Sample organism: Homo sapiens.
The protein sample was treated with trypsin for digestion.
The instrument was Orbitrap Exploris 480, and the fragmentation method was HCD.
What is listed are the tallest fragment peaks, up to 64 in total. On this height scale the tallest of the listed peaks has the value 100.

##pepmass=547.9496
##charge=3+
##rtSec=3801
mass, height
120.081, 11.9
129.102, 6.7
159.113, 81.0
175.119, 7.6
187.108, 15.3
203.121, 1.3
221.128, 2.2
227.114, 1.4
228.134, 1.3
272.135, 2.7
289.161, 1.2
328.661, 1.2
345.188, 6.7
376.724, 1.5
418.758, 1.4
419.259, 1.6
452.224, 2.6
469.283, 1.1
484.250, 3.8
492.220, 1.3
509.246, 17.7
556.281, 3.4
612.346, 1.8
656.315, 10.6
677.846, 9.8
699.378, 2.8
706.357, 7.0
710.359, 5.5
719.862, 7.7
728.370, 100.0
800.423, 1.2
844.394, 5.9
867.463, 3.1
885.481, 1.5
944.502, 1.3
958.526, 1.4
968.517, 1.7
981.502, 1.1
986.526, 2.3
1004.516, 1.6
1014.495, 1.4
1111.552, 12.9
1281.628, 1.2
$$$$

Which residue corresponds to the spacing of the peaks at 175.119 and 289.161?
Delta = 114.042; match: asparagine (N) (residue mass 114.043).

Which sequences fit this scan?
SVTSRPGISTFGYNR
How sure: 0.99

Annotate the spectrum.
120.081 -> imm F, 159.113 -> a2, 175.119 -> y1, 187.108 -> b2, 272.135 -> y2-NH3, 289.161 -> y2, 328.661 -> y5 2+, 345.188 -> int. TSR, 452.224 -> y3, 492.220 -> y4-NH3, 509.246 -> y4, 556.281 -> y10 2+, 656.315 -> y5, 677.846 -> y12 2+, 719.862 -> y13-NH3 2+, 728.370 -> y13 2+, 844.394 -> y7, 867.463 -> b9-H2O, 885.481 -> b9, 958.526 -> a10, 968.517 -> b10-H2O, 986.526 -> b10, 1014.495 -> y9, 1111.552 -> y10

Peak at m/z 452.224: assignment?
The signal at m/z 452.224 corresponds to y3, namely the last 3 residues (YNR), charge 1+.

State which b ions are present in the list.
b2, b9 and b10.